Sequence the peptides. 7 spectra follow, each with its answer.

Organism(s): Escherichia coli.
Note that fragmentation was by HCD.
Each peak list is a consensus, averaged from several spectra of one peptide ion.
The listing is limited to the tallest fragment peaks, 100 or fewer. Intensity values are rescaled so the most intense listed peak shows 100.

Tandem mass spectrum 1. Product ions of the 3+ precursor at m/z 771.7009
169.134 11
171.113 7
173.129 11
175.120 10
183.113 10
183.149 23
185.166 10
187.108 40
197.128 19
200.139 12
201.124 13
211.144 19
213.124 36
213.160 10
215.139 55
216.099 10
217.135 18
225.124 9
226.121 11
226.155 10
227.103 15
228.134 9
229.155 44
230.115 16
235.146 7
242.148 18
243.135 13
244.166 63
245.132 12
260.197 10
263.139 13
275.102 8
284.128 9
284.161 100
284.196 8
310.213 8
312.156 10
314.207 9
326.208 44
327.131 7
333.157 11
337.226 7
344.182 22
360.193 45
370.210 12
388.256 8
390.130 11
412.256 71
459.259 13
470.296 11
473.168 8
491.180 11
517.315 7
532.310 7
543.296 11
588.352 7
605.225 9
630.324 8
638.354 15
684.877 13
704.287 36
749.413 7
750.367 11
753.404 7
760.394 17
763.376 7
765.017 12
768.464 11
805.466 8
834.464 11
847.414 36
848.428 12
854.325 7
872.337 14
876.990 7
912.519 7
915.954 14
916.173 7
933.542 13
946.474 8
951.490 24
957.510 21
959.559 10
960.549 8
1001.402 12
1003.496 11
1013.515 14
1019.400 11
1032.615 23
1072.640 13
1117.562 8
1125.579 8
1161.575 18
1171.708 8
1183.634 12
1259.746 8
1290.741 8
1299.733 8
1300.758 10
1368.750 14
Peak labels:
* 260.20 = y2 +LK
* 388.26 = y4 +GA
* 760.39 = y8
* 847.41 = y9 +S
* 946.47 = y10 +V
* 1003.50 = y11 +G
* 1161.58 = y13 +GT
* 243.14 = b2 +EL
* 314.21 = y3-17
* 225.12 = b2-18
* 312.16 = b3-18
* 215.14 = a2
* 848.43 = y9 13C
Suggested sequence: ELSAE[+43.9898]GFNFIGTGVSGGEEGALK
Est. probability: 90%
Residues the ladder does not order: E1-L2, S3-I10, G11-T12, G16-E19, G20-A21, L22-K23

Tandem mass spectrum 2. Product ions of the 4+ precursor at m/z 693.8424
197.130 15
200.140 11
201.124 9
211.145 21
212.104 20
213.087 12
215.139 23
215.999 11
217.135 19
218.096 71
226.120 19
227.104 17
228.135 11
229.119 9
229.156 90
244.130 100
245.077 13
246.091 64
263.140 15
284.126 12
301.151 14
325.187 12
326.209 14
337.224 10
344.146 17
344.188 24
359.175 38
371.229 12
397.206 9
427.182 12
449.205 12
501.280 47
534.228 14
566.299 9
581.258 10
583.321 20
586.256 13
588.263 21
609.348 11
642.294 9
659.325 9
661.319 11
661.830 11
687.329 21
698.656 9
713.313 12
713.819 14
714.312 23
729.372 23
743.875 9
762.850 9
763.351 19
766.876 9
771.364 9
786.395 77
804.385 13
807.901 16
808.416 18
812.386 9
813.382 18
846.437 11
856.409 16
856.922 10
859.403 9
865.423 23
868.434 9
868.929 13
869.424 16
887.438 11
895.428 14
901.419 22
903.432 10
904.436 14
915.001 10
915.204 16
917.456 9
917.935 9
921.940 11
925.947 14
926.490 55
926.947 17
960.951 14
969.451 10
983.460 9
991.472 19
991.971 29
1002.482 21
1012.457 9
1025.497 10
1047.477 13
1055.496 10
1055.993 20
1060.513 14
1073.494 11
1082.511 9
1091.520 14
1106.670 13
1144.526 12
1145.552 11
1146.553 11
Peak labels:
* 501.28 = y4
* 729.37 = y6 +PM
* 786.40 = y7 +G
* 901.42 = y8 +D
* 1002.48 = y9 +T
* 1073.49 = y10 +A
* 1144.53 = y11 +A
* 246.09 = b2 +NM
* 359.18 = b3 +I
* 659.33 = b7
* 1055.50 = y10-18
* 642.29 = b7-17
* 218.10 = a2
* 226.12 = internal AAT-18
* 244.13 = internal AAT
* 301.15 = internal TGAA
Suggested sequence: NMITGAAQM[+43.0058]DGAILVVAATDGPMPQTR
Est. probability: 90%
Residues the ladder does not order: N1-M2, T4-A7, Q8-V16, P22-M23, P24-R27

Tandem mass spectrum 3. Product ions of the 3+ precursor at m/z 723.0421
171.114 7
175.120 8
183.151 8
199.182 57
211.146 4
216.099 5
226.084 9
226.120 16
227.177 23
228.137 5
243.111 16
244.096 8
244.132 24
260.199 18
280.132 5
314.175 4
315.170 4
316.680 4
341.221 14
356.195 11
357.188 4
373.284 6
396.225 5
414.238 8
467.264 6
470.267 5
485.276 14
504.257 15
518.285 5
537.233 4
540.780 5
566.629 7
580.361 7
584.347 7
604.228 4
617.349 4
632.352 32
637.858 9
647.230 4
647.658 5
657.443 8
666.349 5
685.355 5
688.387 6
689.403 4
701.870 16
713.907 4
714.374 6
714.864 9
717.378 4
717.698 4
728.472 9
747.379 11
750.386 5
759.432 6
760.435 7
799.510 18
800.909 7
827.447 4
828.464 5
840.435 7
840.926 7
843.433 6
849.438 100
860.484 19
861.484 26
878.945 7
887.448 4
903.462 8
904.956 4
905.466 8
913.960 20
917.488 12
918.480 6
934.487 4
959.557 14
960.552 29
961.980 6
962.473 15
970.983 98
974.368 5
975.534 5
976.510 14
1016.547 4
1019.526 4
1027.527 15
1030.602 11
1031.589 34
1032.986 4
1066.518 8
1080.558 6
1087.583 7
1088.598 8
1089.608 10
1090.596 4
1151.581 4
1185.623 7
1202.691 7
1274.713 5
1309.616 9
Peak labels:
* 175.12 = y1 +R
* 504.26 = y5
* 632.35 = y6 +K
* 316.68 = y6^2+
* 714.86 = y14^2+
* 750.39 = y15^2+ +A
* 800.91 = y16^2+ +T
* 849.44 = y17^2+ +P
* 913.96 = y18^2+ +E
* 970.98 = y19^2+ +N
* 647.66 = y19^3+
* 1027.53 = y20^2+ +I
* 685.36 = y20^3+
* 227.18 = b2 +II
* 341.22 = b3 +N
* 470.27 = b4 +E
* 840.44 = y17-18^2+
* 840.93 = y17-17^2+
* 904.96 = y18-18^2+
* 961.98 = y19-18^2+
* 962.47 = y19-17^2+
* 199.18 = a2
* 717.38 = parent-17^3+
* 171.11 = internal GL
* 216.10 = internal GTG
* 226.08 = internal NE-18
* 226.12 = internal TAA-18
* 228.14 = internal IN
* 244.10 = internal NE
* 244.13 = internal TAA
* 315.17 = internal TAAA
* 905.47 = y18-18^2+ 13C
Suggested sequence: IINEPTAAALAYGLDKGTGNR with a sodium ion in place of a proton (+21.982 Da); the site is not settled
Est. probability: 99%

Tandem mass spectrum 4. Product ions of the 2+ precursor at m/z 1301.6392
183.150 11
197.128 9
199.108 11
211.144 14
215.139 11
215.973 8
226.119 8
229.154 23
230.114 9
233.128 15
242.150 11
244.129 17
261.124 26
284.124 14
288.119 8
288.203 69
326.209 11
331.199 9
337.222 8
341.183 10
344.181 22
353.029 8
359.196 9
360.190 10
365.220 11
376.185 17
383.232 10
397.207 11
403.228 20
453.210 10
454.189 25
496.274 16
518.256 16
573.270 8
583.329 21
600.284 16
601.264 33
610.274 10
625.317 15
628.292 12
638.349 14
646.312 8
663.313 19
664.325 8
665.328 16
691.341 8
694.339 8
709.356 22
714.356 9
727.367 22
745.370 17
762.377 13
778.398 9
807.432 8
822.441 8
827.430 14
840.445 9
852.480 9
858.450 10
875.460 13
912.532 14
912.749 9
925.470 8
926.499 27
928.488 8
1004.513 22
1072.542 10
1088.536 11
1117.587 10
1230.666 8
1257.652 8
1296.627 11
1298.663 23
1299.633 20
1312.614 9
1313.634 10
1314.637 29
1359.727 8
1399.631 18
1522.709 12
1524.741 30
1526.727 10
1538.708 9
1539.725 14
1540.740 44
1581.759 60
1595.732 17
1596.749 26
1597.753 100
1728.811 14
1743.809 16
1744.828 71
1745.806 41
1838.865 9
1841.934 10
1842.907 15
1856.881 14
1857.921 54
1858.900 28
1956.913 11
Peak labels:
* 288.20 = y2 +IR
* 403.23 = y3 +D
* 518.26 = y4 +D
* 665.33 = y5 +F
* 778.40 = y6 +L
* 925.47 = y7 +F
* 1088.54 = y8 +F[+15.9949]
* 1314.64 = y10 +PE
* 1540.74 = y12 +PE
* 1597.75 = y13 +G
* 1744.83 = y14 +F
* 1857.92 = y15 +L
* 359.20 = b4
* 646.31 = b7 +ADT
* 745.37 = b8 +V
* 858.45 = b9 +L
* 1296.63 = y10-18
* 1522.71 = y12-18
* 341.18 = b4-18
* 628.29 = b7-18
* 727.37 = b8-18
* 840.45 = b9-18
* 331.20 = a4
* 242.15 = internal GIA
* 284.12 = internal GPE
* 288.12 = internal ADT
* 376.19 = internal LFD
* 1745.81 = y14 13C
* 1858.90 = y15 13C
Suggested sequence: STGIADTVLFGPEPEF[+15.9949]FLFDDIR
Est. probability: 99%
Residues the ladder does not order: S1-I4, A5-T7, P12-E13, P14-E15, I22-R23

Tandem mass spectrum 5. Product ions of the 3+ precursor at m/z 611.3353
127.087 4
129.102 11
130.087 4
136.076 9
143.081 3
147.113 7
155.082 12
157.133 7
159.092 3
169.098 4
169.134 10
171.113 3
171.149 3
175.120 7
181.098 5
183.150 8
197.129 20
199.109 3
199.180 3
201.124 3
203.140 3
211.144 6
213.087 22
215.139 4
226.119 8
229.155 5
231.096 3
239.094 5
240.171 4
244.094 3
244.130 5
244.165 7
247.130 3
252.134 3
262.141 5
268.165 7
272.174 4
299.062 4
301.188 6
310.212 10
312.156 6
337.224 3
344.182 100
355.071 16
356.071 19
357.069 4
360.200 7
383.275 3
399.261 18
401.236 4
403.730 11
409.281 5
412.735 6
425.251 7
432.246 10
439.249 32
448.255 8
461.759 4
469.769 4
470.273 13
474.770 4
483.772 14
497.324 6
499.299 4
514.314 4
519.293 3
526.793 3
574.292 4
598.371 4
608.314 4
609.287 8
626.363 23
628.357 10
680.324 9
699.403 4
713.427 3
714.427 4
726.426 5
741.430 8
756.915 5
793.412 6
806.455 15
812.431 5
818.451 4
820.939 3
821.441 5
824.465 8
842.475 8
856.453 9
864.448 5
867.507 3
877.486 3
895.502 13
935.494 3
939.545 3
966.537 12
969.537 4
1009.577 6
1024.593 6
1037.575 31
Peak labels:
* 147.11 = y1 +K
* 262.14 = y2 +D
* 432.25 = y4 +GL
* 383.28 = b3 +RII
* 497.32 = b4 +N
* 626.36 = b5 +E
* 824.47 = b7 +PT
* 412.74 = b7^2+
* 895.50 = b8 +A
* 448.26 = b8^2+
* 966.54 = b9 +A
* 483.77 = b9^2+
* 1037.58 = b10 +A
* 519.29 = b10^2+
* 129.10 = y1-18
* 130.09 = y1-17
* 244.13 = y2-18
* 127.09 = b2-17^2+
* 806.46 = b7-18
* 403.73 = b7-18^2+
* 877.49 = b8-18
* 439.25 = b8-18^2+
* 474.77 = b9-18^2+
* 598.37 = a5
* 867.51 = a8
* 1009.58 = a10
* 136.08 = immonium Y
Suggested sequence: RIINEPTAAALAY[+15.9949]GLDK
Est. probability: 99%
Residues the ladder does not order: R1-I3, P6-T7, L11-Y13, G14-L15

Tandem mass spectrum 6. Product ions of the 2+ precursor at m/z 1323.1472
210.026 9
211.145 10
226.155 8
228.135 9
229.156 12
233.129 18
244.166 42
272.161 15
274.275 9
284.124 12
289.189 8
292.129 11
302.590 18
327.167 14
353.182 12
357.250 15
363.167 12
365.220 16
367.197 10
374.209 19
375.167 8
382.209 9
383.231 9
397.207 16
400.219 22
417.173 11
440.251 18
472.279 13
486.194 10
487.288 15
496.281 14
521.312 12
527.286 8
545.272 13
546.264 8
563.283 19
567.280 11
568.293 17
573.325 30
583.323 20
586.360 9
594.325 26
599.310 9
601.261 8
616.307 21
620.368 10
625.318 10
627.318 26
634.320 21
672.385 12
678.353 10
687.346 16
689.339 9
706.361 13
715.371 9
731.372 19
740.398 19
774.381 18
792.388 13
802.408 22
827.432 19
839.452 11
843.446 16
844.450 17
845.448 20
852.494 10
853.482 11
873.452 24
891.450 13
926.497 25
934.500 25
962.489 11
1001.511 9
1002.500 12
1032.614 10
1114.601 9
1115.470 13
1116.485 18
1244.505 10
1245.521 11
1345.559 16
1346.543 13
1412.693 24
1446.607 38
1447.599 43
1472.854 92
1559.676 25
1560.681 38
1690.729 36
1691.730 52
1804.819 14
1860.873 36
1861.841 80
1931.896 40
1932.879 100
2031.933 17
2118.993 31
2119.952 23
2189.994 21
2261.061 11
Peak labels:
* 244.17 = y2 +PK
* 357.25 = y3 +L
* 472.28 = y4 +D
* 573.33 = y5 +T
* 672.39 = y6 +V
* 272.16 = b3 +SAL
* 400.22 = b4 +Q
* 563.28 = b5 +Y
* 634.32 = b6 +A
* 792.39 = b8 +AS
* 891.45 = b9 +V
* 962.49 = b10 +A
* 226.16 = y2-18
* 802.41 = y7-17
* 382.21 = b4-18
* 545.27 = b5-18
* 616.31 = b6-18
* 687.35 = b7-18
* 774.38 = b8-18
* 873.45 = b9-18
* 1001.51 = b11-18
* 1002.50 = b11-17
* 1114.60 = b12-18
* 934.50 = a10
* 228.14 = internal VAG
* 363.17 = internal QYA
* 374.21 = internal LM[+15.9949]I
Suggested sequence: SALQYAASVAGLM[+15.9949]ITTECM[+15.9949]VTDLPK
Est. probability: 99%
Residues the ladder does not order: S1-L3, A7-S8, G11-M19, P24-K25

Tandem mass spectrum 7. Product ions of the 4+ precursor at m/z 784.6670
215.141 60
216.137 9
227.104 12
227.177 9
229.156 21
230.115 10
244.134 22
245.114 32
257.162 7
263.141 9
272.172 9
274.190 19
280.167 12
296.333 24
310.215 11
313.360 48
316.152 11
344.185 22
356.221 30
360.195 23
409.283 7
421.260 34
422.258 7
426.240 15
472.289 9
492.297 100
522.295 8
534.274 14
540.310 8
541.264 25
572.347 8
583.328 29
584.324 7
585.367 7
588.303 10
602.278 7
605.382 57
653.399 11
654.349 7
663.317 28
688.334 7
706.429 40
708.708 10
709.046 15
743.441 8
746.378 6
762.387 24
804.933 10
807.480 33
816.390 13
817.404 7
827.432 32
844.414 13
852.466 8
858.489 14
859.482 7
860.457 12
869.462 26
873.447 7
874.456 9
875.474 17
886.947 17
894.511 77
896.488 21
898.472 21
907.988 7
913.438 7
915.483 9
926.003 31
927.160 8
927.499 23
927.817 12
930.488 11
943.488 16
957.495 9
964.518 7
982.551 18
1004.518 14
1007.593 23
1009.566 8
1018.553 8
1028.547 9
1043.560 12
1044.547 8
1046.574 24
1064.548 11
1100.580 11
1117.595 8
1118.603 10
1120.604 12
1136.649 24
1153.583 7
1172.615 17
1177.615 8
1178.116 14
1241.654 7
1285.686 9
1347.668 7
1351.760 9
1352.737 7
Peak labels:
* 274.19 = y2 +VR
* 421.26 = y3 +F
* 492.30 = y4 +A
* 605.38 = y5 +I
* 706.43 = y6 +T
* 807.48 = y7 +T
* 894.51 = y8 +S
* 1007.59 = y9 +I
* 1136.65 = y10 +E
* 422.26 = y11^3+ +K
* 1351.76 = y12 +S
* 804.93 = y14^2+ +EQ
* 869.46 = y15^2+ +E
* 926.00 = y16^2+ +L
* 982.55 = y17^2+ +L
* 1046.57 = y19^2+ +GA
* 1177.62 = y21^2+ +DF
* 927.50 = y25^3+
* 356.22 = b3 +LEL
* 540.31 = b5 +PS
* 653.40 = b6 +L
* 1044.55 = b9 +Q[+0.9840]DF
* 1172.62 = b11 +GA
* 1285.69 = b12 +L
* 257.16 = y2-17
* 1118.60 = y10-18
* 860.46 = y15-18^2+
* 1009.57 = y18-17^2+
* 522.30 = b5-18
* 215.14 = a2
* 216.14 = internal SK
* 227.18 = internal LL
* 1178.12 = y21^2+ 13C
Suggested sequence: LELPSLQ[+0.9840]DFGALLEEQSKEISTTIAFVR
Est. probability: 99%
Residues the ladder does not order: L1-L3, P4-S5, D8-F9, G10-A11, E15-Q16, V27-R28